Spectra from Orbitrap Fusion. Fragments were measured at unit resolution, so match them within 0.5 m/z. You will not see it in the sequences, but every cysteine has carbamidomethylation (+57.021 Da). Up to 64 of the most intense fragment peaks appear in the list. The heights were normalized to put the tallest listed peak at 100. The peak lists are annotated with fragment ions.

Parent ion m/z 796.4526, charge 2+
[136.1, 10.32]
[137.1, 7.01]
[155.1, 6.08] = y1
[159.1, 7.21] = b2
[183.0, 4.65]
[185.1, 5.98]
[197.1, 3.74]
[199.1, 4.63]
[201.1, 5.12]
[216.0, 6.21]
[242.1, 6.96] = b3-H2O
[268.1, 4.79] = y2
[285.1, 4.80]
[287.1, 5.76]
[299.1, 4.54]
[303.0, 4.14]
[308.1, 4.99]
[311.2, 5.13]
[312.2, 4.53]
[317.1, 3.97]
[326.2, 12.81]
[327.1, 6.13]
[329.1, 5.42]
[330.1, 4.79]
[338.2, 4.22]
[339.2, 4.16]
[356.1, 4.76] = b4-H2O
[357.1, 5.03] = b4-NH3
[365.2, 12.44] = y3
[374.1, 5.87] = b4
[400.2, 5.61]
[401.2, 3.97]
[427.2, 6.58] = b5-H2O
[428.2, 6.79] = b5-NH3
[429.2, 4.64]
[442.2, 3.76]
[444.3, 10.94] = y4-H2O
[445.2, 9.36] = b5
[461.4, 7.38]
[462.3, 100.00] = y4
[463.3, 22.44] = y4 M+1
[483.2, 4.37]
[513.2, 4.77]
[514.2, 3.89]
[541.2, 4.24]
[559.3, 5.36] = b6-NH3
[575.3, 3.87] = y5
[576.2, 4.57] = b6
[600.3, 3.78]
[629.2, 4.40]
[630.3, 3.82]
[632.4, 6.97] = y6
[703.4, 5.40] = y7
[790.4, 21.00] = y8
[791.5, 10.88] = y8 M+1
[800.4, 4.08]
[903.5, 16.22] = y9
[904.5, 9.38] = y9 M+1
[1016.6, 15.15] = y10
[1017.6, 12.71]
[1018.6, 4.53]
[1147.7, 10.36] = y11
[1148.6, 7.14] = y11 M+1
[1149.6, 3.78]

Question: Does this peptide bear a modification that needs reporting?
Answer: Yes. The peptide carries the following: a heavy SILAC label on K16.

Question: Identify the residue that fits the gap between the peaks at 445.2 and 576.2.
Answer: Gap 131.0: methionine (M), residue mass 131.0.

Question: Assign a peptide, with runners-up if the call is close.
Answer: ASTNAMLISAGLPPLK(+8)
Estimated confidence: secure
Also possible: none

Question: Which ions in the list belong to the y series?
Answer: y1, y2, y3, y4, y5, y6, y7, y8, y9, y10 and y11.

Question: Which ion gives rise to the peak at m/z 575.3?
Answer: m/z 575.3 is labelled y5, which refers to the last 5 residues (LPPLK), charge 1+.

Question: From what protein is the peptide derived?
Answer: ATP-dependent RNA helicase DHX15 (DHX15, O43143), residues 63 to 78.

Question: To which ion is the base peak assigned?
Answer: m/z 462.3 represents y4, namely the last 4 residues (PPLK), charge 1+.